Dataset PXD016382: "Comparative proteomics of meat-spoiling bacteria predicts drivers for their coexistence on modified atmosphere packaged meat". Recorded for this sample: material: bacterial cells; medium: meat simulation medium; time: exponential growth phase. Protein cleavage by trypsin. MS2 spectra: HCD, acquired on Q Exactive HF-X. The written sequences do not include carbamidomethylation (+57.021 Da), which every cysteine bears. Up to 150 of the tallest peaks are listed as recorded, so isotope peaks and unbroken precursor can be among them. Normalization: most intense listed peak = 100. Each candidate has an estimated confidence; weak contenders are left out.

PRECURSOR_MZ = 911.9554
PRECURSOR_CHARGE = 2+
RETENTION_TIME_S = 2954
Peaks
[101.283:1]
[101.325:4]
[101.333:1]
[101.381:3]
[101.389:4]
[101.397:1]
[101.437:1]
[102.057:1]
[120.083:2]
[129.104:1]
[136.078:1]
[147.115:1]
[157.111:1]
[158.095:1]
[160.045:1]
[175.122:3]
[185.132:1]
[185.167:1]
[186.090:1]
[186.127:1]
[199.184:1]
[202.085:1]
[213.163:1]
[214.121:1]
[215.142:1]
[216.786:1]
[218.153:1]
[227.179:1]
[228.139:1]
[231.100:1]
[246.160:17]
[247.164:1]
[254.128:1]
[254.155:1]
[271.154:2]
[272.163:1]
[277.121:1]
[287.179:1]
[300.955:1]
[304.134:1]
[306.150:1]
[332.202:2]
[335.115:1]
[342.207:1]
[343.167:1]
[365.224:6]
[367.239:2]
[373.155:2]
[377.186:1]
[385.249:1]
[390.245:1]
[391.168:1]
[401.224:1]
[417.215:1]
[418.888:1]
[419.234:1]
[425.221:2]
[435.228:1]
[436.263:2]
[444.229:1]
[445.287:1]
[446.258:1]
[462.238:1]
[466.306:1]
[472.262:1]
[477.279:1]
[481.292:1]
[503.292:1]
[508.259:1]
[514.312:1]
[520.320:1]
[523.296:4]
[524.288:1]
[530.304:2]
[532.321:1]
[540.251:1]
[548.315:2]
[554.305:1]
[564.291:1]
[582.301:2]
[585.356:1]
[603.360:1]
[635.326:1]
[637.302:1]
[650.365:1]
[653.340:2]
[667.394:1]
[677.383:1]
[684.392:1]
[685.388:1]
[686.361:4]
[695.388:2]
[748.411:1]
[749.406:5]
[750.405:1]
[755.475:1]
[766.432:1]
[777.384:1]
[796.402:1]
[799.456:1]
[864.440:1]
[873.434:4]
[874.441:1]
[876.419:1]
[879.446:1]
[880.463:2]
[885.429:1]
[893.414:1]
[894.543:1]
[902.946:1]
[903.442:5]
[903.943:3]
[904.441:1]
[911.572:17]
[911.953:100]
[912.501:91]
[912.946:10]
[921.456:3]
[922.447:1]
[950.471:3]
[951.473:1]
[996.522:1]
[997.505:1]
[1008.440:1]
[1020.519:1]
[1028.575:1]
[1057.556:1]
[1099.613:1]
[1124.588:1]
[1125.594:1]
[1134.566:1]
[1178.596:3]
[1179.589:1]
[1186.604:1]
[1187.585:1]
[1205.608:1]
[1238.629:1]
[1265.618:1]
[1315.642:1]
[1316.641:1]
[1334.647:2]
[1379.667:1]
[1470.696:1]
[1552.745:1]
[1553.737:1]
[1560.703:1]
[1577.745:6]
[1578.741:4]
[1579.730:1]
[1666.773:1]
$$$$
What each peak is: y1 (175.122) | y2 (246.160) | y4 (508.259) | y5 (637.302) | y8 (950.471) | y14 (1552.745) | y15 (1666.773) | b2 (271.154) | b4 (481.292) | b8 (873.434) | b10 (1057.556) | b11 (1186.604) | b12 (1315.642) | b14 (1577.745) | y1-H2O (157.111) | y1-NH3 (158.095) | b2-NH3 (254.128) | b14-NH3 (1560.703) | precursor-H2O++ (902.946) | precursor-NH3++ (903.442) | precursor++ (911.953) | E immonium (102.057) | F immonium (120.083) | Y immonium (136.078) | y2 isotope (247.164) | b8 isotope (874.441) | precursor-NH3++ isotope (903.943) | precursor-NH3++ 2nd isotope (904.441) | y8 isotope (951.473) | b12 isotope (1316.641) | y14 isotope (1553.737) | b14 isotope (1578.741)
Top hit: RNPIGYGDALEEFDAR
Posterior probability: 99%
Alternative assignments: none found
Modifications: none
Formula: C79H119N23O27
Theoretical neutral mass: 1821.8646 Da
Mass error: +17.4 ppm
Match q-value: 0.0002
Protein: Phosphopentomutase (deoB, A0A1D2KBN2)
Position in protein: 295-310
Species: Brochothrix thermosphacta
Observed mass: 1821.896 Da
Order taken from the database: P3-I4, G5-D8, A9-L10, F13-D14
Another precursor seems to contribute: ALFINSPSNPTGTVYSR, charge 2, m/z 912.48; its peaks: b2 (185.132) | b3 (332.202) | y3 (425.221) | b4 (445.287) | y4 (524.288) | y8 (880.463) | y11 (1178.596) | y13 (1379.667)